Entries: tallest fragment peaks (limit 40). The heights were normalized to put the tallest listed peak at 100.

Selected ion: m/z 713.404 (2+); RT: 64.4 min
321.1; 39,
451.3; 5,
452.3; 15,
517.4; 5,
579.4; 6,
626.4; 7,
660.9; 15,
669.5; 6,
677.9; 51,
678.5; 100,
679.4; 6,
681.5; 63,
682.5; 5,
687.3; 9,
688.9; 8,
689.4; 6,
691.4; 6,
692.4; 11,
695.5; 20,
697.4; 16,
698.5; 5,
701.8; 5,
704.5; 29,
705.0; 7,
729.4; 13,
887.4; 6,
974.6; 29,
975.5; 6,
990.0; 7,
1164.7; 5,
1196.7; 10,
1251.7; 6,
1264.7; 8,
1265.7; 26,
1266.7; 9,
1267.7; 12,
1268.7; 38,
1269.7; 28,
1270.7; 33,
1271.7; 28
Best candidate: (tmtpro)-FSSAPGTVLSR - probable
Bond coverage: 6 of 10
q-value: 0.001
Termini: one end was not made by the enzyme
Order not fixed by the main ion series: P5-L9
Peaks accounted for:
- y7, 729.4
- y9 +SA, 887.4
- y10 +S, 974.6
- b1 +(tmtpro)-F, 452.3
- b3 +SS, 626.4
- b4 +A, 697.4
- b9, 1164.7
- b10 +S, 1251.7
- a4, 669.5
- precursor-18^2, 704.5
- b4 M+1, 698.5
- y10 M+1, 975.5

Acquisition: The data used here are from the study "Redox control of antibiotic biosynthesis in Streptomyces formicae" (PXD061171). Species: Streptomyces formicae. The digest was prepared with trypsin. The fragmentation method was CID, and the measurements were made on Orbitrap Eclipse. Expect fragment mass errors of up to 0.5 m/z.